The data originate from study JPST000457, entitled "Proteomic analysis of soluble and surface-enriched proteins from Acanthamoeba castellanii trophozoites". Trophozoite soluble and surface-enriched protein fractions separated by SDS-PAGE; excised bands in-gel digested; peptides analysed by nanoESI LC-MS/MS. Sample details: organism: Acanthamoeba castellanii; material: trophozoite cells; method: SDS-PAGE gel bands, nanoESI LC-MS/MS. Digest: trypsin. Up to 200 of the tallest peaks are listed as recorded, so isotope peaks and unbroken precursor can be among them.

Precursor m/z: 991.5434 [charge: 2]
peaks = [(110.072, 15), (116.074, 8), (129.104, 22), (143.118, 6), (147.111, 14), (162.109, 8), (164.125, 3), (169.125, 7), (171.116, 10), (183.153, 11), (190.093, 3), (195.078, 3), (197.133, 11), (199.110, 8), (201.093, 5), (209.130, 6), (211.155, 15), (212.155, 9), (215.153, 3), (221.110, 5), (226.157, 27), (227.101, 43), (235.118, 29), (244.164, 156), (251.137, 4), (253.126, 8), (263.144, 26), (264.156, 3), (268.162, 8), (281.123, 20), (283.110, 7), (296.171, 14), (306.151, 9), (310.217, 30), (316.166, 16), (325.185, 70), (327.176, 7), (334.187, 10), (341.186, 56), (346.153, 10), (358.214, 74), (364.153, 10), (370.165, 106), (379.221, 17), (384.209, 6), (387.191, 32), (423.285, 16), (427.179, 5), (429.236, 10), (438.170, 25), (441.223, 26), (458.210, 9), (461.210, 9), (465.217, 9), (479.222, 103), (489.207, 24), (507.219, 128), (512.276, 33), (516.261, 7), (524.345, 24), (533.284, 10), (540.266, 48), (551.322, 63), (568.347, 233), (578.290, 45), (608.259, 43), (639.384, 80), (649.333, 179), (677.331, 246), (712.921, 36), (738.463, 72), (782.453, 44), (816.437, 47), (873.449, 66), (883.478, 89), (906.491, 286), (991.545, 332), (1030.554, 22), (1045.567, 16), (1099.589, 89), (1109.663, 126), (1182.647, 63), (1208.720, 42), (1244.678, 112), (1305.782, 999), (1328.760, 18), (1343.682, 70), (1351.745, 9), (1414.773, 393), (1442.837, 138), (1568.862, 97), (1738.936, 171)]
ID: VAPEE(me)HPVLLTE(me)APLNPK (weak, 40%) / VAPE(me)EHPVLLTE(me)APLNPK (very weak, 35%) / VAPE(me)EHPVILTE(me)APLNPK (very weak, 15%)
Assignments (best match): 147.111 y1, 244.164 y2, 358.214 y3, 568.347 y5, 639.384 y6, 782.453 y7, 883.478 y8, 1109.663 y10, 1208.720 y11, 1305.782 y12, 1442.837 y13, 906.491 y16++, 171.116 b2, 268.162 b3, 540.266 b5, 677.331 b6, 873.449 b8, 1099.589 b10, 1343.682 b12, 1414.773 b13, 1738.936 b16, 129.104 y1-H2O, 226.157 y2-H2O, 341.186 y3-NH3, 551.322 y5-NH3, 712.921 y13-H2O++, 1568.862 y14-NH3, 1182.647 b11-H2O, 143.118 a2, 512.276 a5, 649.333 a6, 991.545 parent++, 197.133 internal-PV, 199.110 internal-PE-CO, 227.101 internal-PE, 235.118 internal-HP, 253.126 internal-E(me)H-CO, 281.123 internal-E(me)H, 310.217 internal-PVL, 325.185 internal-PLN, 334.187 internal-HPV, 370.165 internal-PEE(me), 429.236 internal-LTE(me)A, 507.219 internal-PEE(me)H, 524.345 internal-PVLLT, 110.072 immonium H